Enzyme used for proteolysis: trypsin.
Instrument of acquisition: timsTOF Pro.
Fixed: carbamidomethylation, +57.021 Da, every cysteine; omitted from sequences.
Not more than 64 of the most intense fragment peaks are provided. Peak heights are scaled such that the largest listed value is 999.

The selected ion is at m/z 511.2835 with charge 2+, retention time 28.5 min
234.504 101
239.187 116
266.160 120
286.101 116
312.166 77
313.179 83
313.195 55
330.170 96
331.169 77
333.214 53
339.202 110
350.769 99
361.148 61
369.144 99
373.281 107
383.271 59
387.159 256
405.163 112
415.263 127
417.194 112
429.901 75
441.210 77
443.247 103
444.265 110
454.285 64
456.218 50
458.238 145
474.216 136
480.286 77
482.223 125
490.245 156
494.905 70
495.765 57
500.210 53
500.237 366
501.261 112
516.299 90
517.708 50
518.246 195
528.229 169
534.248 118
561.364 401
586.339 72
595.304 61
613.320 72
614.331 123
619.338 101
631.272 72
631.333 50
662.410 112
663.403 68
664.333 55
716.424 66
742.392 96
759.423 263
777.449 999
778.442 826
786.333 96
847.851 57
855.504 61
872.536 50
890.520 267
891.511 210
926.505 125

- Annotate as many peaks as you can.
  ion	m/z
y3	373.281
y5	561.364
y6	662.410
y7	777.449
y8	890.520
y7-H2O	759.423
b6-H2O	631.272
int LDT	330.170
int DTST	405.163

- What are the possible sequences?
  MLDTSTLLK [0.99]

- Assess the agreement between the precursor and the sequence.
  Since the calculated m/z is 511.2835, the error works out to -0.1 ppm.

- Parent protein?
  Uncharacterized protein (LOC101113728, A0AC11ESM5), residues 475 to 483; it is shared, with other genes numbering 1.

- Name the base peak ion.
  Peak m/z 777.449 -> y7: the last 7 residues (DTSTLLK), charge 1+.

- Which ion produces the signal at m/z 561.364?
  m/z 561.364 is identified as y5, representing the last 5 residues (STLLK), charge 1+.